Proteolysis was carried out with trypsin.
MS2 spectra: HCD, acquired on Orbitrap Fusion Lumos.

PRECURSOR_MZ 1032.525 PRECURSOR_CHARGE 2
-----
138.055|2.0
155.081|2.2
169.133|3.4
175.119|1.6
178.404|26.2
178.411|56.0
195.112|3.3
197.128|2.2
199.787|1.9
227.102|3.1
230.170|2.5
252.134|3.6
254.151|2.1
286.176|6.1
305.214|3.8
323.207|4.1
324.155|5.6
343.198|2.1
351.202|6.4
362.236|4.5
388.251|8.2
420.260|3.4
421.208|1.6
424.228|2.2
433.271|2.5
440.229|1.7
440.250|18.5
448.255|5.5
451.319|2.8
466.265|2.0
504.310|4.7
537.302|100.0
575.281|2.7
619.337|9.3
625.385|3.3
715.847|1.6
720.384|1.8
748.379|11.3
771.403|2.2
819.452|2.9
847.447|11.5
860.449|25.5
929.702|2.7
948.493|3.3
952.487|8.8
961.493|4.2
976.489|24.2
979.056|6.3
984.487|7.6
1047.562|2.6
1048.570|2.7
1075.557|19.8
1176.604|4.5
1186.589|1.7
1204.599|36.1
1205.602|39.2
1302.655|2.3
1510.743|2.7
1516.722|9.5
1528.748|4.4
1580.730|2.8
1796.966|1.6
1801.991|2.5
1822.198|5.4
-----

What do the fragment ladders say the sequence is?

Precursor (2+) at m/z 1032.525: neutral mass 2063.035 Da.

Reading from the C-terminal end, the y series starts at water plus a proton (19.018):
y 286.176: +267.158 = a stretch of undetermined residues
y 343.198: +57.022 = G
y 440.250: +97.052 = P
y 537.302: +97.052 = P
y 860.449: +323.147 = tentatively H + W, order unknown
Beyond the last y ion, up to the whole peptide (MH+): 1203.59 = a stretch of undetermined residues

Starting from a proton (1.007), the b series reads from the N-terminus:
b1 362.236: +361.229 = G with the terminal +304.21
b2 433.271: +71.035 = A
b3 504.310: +71.039 = A
b4 619.337: +115.027 = D
b5 748.379: +129.042 = E
b6 847.447: +99.068 = V
b7 976.489: +129.042 = E
b8 1075.557: +99.068 = V
b9 1204.599: +129.042 = E

From these steps alone: [TMTpro]-GAADEVEVE(323.147 Da)PPG(267.158 Da).

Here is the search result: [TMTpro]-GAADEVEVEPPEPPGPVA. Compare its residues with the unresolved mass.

PPE weighs 323.148, for the gap of 323.147.
PVA weighs 267.158, for the gap of 267.158.
The whole peptide comes to 2063.038 Da, against 2063.035 measured.

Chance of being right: 99%
Assigned peaks: int. PG = 155.081 | int. PV-CO = 169.133 | int. PP = 195.112 | int. PV = 197.128 | int. EP = 227.102 | int. PPG = 252.134 | int. GPV = 254.151 | y3 = 286.176 | cleaved tag = 305.214 | int. EPP = 324.155 | y4 = 343.198 | int. PGPV = 351.202 | b1 = 362.236 | int. PPEP = 421.208 | b2 = 433.271 | y5 = 440.250 | int. PPGPV = 448.255 | b3 = 504.310 | y6 = 537.302 | int. PPEPPG = 575.281 | b4 = 619.337 | a5 = 720.384 | b5 = 748.379 | a6 = 819.452 | b6 = 847.447 | y9 = 860.449 | a7 = 948.493 | b7 = 976.489 | a8 = 1047.562 | a8 iso1 = 1048.570 | b8 = 1075.557 | a9 = 1176.604 | b9-H2O = 1186.589 | b9 = 1204.599 | b9 iso1 = 1205.602